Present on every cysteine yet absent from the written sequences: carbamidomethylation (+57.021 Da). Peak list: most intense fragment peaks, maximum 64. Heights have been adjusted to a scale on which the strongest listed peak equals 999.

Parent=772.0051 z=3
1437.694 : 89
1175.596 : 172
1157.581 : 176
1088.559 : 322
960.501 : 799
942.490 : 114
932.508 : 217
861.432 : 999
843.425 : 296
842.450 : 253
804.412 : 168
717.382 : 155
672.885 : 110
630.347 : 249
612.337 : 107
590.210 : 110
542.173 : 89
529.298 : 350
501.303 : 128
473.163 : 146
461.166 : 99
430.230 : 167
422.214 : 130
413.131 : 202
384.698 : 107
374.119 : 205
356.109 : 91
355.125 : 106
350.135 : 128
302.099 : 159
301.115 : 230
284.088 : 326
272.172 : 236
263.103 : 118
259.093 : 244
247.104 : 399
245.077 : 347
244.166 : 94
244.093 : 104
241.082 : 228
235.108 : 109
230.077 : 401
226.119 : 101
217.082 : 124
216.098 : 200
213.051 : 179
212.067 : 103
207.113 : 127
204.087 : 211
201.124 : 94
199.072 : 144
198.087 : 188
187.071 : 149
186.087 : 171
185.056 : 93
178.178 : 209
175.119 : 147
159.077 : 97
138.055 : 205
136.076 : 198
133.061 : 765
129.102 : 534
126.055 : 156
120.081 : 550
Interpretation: KVSDVTSSGVQSFDEEEGDANN
Est. probability: 0.99
PTMs: none | Monoisotopic mass: 2312.9881 Da | Precursor mass error: +2.3 ppm | Explained intensity: 74% | Backbone bonds with an ion: 12 of 21 | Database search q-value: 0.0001 | Protein: Protein FAM131B (Fam131b, Q3TY60) | Species: Mus musculus | Precursor neutral mass: 2312.993 Da | Order not fixed by the main ion series: K1-D4, F13-D14, E15-A20
Peak assignments:
* 120.081 = imm F
* 133.061 = y1
* 159.077 = int. EG-CO
* 186.087 = int. AN
* 187.071 = int. EG
* 198.087 = int. QS-H2O
* 201.124 = int. VT
* 207.113 = int. SF-CO
* 216.098 = int. QS
* 217.082 = int. DE-CO
* 230.077 = y2-NH3
* 235.108 = int. SF
* 241.082 = int. EE-H2O
* 244.093 = int. GDA
* 245.077 = int. DE
* 247.104 = y2
* 259.093 = int. EE
* 263.103 = int. FD
* 284.088 = int. EGD-H2O
* 301.115 = y3-NH3
* 302.099 = int. EGD
* 350.135 = int. SFD
* 356.109 = int. DEE-H2O
* 374.119 = int. DEE
* 422.214 = b9-H2O 2+
* 430.230 = b4
* 473.163 = y5-NH3
* 501.303 = a5
* 529.298 = b5
* 612.337 = b6-H2O
* 630.347 = b6
* 717.382 = b7
* 804.412 = b8
* 843.425 = b9-H2O
* 861.432 = b9
* 932.508 = a10
* 942.490 = b10-H2O
* 960.501 = b10
* 1088.559 = b11
* 1157.581 = b12-H2O
* 1175.596 = b12
* 1437.694 = b14

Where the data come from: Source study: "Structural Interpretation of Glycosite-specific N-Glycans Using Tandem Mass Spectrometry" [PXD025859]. Recorded for this sample: organism: Mus musculus; material: brain; treatment: hexosaminidase. Proteins were subjected to digestion with trypsin. Precursors were fragmented using HCD; instrument: Orbitrap Fusion Lumos.